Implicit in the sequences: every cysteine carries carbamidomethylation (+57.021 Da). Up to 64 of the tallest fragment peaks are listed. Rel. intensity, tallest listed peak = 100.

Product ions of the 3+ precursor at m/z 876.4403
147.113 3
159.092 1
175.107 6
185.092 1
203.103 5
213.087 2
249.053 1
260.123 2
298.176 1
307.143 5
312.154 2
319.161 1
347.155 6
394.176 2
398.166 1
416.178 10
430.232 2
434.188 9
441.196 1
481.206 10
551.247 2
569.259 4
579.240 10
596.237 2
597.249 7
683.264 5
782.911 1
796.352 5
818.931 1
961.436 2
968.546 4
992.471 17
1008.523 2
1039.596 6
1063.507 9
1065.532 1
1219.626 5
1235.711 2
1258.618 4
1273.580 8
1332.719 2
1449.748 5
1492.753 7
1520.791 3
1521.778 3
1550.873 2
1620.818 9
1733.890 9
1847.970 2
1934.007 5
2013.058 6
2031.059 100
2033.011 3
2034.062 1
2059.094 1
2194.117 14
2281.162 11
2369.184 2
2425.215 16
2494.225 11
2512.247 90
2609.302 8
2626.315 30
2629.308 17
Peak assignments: no ion series assigned
Top candidate: unknown
Observed mass: 2626.299 Da

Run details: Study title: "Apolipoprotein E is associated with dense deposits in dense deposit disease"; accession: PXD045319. organism=Homo sapiens. The study compares the glomerular proteome of two forms of C3 glomerulopathy, dense deposit disease and C3 glomerulonephritis, to explain why deposits appear dense only in dense deposit disease. Glomeruli were laser-microdissected from kidney biopsies of patient cases and controls and analysed by label-free LC-MS/MS. The proteins were cleaved with trypsin.